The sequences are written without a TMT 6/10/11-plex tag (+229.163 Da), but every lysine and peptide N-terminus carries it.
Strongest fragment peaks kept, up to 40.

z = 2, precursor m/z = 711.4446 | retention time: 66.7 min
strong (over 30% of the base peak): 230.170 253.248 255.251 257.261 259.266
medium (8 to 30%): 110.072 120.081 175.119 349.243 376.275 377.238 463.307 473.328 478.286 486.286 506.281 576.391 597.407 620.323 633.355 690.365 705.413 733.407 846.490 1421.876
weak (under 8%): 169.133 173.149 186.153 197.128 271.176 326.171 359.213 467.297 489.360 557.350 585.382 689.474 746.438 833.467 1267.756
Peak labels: y1 (376.275), y2 (463.307), y3 (576.391), y4 (689.474), b1 (377.238), b2 (506.281), b3 (620.323), b4 (733.407), b5 (846.490), a1 (349.243), a2 (478.286), a4 (705.413), precursor (1421.876), immonium F (120.081), tag ion (230.170)
Leading candidate: FENLILSK, probability 0.99
Modifications: only the fixed ones
Formula: C61[13C]8H114N12[15N]2O17
Precursor error: +3.6 ppm
Matched intensity: 37%
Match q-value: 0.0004
Protein's organism: Pisum sativum
Measured neutral mass: 1420.875 Da

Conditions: The sample originates from Lathyrus oleraceus subsp. oleraceus. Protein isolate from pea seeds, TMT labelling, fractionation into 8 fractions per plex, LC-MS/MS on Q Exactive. Experimental condition: material: seed protein isolate. The digestion used trypsin. Spectra were acquired on Q Exactive.